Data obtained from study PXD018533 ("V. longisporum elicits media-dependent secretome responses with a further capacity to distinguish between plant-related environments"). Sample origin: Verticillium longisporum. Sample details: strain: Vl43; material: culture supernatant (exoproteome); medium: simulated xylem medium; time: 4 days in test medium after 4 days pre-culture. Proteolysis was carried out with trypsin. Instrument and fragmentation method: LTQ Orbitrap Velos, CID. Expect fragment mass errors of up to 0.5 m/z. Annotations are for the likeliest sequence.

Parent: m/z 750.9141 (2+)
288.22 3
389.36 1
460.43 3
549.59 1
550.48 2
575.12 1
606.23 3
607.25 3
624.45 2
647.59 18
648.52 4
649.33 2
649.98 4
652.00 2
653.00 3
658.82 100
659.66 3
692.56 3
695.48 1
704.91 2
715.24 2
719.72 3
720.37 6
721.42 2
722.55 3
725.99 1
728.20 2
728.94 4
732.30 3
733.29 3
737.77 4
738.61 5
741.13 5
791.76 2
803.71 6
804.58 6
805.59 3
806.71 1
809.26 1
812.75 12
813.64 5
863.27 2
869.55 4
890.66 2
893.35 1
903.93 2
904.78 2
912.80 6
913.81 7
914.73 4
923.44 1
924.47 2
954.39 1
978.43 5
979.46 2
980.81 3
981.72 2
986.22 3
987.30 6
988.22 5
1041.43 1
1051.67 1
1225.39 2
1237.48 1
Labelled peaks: y4 = 460.43, y13++ = 658.82
Assignment: LAPGGSQVVTMALTR
Estimated confidence: high, 99%
Could also be: nothing close
Mods: none
Molecular formula: C64H113N19O20S
Calculated mass: 1499.8130 Da
Explained intensity: 33%
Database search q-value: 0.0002
Order not fixed by the main ion series: L1-A2, P3-M11, A12-R15